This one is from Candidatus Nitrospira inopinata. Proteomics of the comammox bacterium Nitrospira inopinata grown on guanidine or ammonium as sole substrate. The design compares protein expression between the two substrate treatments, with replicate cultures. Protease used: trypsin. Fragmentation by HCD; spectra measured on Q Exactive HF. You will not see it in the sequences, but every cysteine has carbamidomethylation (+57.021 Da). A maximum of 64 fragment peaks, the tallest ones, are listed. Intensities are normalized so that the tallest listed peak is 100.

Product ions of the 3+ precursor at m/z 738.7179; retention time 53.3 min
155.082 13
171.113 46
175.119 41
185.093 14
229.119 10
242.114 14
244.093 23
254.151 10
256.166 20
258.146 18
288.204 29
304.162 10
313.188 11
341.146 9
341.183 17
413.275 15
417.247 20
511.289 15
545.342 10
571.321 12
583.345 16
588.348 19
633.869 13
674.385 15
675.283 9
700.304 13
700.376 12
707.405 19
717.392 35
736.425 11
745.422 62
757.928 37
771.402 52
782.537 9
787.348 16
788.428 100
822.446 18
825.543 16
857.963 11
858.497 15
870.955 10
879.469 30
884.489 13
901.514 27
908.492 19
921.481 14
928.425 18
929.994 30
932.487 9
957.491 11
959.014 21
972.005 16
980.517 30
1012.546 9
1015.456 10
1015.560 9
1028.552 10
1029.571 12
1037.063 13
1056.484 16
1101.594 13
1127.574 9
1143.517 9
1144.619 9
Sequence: AVSPGVSTEELDQIAEK(carb)EIR
ID confidence: 0.90
Other possibilities: -
Mods: carbamylation on K17; Molecular formula: C93H156N26O36; Calculated mass: 2213.1176 Da; Mass error: +6.5 ppm; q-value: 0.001; Organism: Candidatus Nitrospira
Annotation: 175.119 y1, 288.204 y2, 417.247 y3, 588.348 y4, 717.392 y5, 788.428 y6, 901.514 y7, 1029.571 y8, 171.113 b2, 258.146 b3, 511.289 b6, 571.321 y4-17, 771.402 y6-17, 884.489 y7-17, 1012.546 y8-17, 1127.574 y9-17, 242.114 internal-SPG, 254.151 internal-PGV, 313.188 internal-QIA, 341.183 internal-VSPG